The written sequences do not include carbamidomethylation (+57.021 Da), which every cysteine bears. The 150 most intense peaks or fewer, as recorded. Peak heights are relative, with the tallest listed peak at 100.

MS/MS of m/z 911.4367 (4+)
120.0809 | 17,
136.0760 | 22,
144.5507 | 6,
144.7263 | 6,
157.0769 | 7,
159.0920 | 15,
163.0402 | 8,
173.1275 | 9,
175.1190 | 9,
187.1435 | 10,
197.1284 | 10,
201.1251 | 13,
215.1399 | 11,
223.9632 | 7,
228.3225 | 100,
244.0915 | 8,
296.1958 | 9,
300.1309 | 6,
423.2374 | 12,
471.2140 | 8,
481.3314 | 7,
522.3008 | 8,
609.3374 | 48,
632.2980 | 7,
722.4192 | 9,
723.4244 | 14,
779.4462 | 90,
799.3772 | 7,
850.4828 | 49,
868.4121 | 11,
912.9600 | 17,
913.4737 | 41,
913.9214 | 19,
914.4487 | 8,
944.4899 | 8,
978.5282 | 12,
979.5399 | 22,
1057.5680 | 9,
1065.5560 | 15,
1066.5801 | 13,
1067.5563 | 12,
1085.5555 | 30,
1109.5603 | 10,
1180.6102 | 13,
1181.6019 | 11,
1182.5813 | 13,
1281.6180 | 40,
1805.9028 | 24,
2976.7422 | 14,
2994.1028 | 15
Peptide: LTVGYQHNPVGDFAGNLDQWSYDSGAAGLSVFTR 90%
Chemical formula: C163H236N44O52
Calculated mass: 3641.7175 Da
Matched intensity: 50%
Cleavages seen: 13 of 33
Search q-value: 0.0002
Source protein: Porin (porB_2, A0AAX2J0L4)
Residues: 100-133
Protein's organism: Kingella kingae
Precursor neutral mass: 3641.718 Da
Residues whose order the peaks leave open: L1-T2, V3-V10, G11-D12, F13-Y22, G25-A26, F32-T33
Fragment assignments:
- 779.4462: y_7
- 850.4828: y_8
- 609.3374: y_5
- 1281.6180: b_12
- 136.0760: immonium Y
- 120.0809: immonium F
- 1065.5560: y_11
- 159.0920: immonium W
- 201.1251: internal TV
- 1180.6102: y_12
- 423.2374: y_3
- 978.5282: y_10
- 215.1399: b_2
- 197.1284: b_2-H2O
- 1109.5603: b_10
- 187.1435: a_2
- 175.1190: y_1
- 296.1958: b_3-H2O
- 173.1275: internal TV-CO
- 722.4192: y_6
- 522.3008: y_4
- 244.0915: internal DQ
- 632.2980: b_12-H2O²⁺

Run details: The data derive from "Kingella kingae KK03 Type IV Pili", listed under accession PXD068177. The analysed material came from Kingella kingae PYKK081. Sample conditions: strain: KK03; genotype: wild type; material: purified type IV pili; medium: chocolate agar. The sample was digested using trypsin. Measurements were performed with Orbitrap Exploris 480 as the instrument.